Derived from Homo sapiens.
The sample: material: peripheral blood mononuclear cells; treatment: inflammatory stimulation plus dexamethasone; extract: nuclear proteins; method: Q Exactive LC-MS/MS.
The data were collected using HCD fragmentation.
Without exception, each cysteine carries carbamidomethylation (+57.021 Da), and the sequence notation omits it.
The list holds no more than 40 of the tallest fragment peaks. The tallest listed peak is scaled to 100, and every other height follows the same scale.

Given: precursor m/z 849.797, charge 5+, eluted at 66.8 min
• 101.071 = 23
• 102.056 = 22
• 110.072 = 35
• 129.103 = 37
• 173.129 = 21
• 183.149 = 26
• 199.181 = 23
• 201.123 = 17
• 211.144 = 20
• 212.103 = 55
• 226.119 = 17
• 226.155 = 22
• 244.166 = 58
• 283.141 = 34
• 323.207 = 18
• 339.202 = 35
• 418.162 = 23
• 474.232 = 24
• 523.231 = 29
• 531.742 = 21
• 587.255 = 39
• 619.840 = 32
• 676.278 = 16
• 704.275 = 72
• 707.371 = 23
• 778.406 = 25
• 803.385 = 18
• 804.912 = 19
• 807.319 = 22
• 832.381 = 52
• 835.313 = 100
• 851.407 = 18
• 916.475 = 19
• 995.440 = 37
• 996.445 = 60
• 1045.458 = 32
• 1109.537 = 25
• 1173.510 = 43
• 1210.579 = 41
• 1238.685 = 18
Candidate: (ac)-SENHGHMPLQPNASLNEEEGTQGHPDGTPPKLDTANGTPK
Confidence in the match: 0.90
Modifications: acetylation on the N-terminus | Monoisotopic mass: 4243.9465 Da | Explained intensity: 75% | Measured neutral mass: 4243.949 Da | Order not fixed by the main ion series: S1-H6, P8-L9, P11-E18, E19-H24, P25-T28, P29-K31, D33-T38, P39-K40
Ions assigned: 244.166 [y2], 803.385 [y8], 916.475 [y9], 1238.685 [y12], 619.840 [y12(2+)], 804.912 [y16(2+)], 1109.537 [y22(2+)], 704.275 [b6], 835.313 [b7], 418.162 [b7(2+)], 1045.458 [b9], 523.231 [b9(2+)], 1173.510 [b10], 587.255 [b10(2+)], 129.103 [y1-18], 226.155 [y2-18], 102.056 [a1], 676.278 [a6], 807.319 [a7], 173.129 [int SL-28], 183.149 [int PL-28], 201.123 [int SL], 211.144 [int PL], 212.103 [int PN], 226.119 [int QP], 283.141 [int PNA], 323.207 [int PPK], 339.202 [int PLQ], 101.071 [immonium Q], 110.072 [immonium H]